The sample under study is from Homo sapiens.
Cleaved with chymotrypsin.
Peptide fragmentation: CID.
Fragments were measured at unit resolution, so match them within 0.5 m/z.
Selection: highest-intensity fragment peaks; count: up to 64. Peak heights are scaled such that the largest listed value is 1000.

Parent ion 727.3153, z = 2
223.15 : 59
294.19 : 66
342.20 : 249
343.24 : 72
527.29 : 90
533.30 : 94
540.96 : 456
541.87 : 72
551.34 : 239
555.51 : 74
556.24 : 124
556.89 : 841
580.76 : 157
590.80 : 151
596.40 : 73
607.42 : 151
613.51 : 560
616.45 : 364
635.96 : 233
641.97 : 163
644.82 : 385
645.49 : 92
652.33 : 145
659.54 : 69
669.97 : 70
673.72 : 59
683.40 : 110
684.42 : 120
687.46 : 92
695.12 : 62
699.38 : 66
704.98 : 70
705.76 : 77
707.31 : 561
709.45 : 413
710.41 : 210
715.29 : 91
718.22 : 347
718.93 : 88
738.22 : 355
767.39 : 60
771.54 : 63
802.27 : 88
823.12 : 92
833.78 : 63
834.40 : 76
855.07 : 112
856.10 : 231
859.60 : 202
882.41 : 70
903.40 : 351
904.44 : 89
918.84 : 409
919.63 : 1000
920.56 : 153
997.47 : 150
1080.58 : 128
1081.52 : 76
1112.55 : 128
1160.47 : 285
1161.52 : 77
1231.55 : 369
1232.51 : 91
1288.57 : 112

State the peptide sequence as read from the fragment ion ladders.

The neutral mass of the precursor (m/z 727.3153, 2+) is 1452.616 Da.

y ladder, read from the C-terminal end, beginning with water plus a proton (19.018):
y2 223.15: +204.13 = a gap that may be F + G, or G + M(+15.99) (this step gives no order)
y3 294.19: +71.04 = A
y ion 687.46: +393.27 = residues not identified by this step
y ion 802.27: +114.81 = D
y ion 903.40: +101.13 = T
MH+ minus the last y ion: 550.22 = residues not identified by this step

b ladder as read from the N-terminus, with a proton (1.007) as the base:
b ion 551.34: +550.33 = residues not identified by this step
b ion 652.33: +100.99 = T
b ion 767.39: +115.06 = D
b ion 882.41: +115.02 = D
b ion 997.47: +115.06 = D
b ion 1160.47: +163.00 = Y
b ion 1231.55: +71.08 = A
b ion 1288.57: +57.02 = G
Remainder from the last b ion to MH+ minus water: 147.04 = F

Sequence with mass gaps: (550.33 Da)TDDDYAGF.

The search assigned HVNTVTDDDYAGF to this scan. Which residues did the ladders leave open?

550.33: HVNTV, 550.286 by calculation
Its calculated mass is 1452.616 Da, and the precursor gives 1452.616.

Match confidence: 99%
Fragment annotation:
644.82 → b12^2
1231.55 → b11
616.45 → b11^2
903.40 → y8
718.22 → prec-H2O^2
1160.47 → b10
551.34 → b5
580.76 → b10^2
997.47 → b9
652.33 → b6
1288.57 → b12
533.30 → b5-H2O
687.46 → y6
1232.51 → b11+i
904.44 → y8+i
802.27 → y7
1161.52 → b10+i
882.41 → b8
294.19 → y3
767.39 → b7
223.15 → y2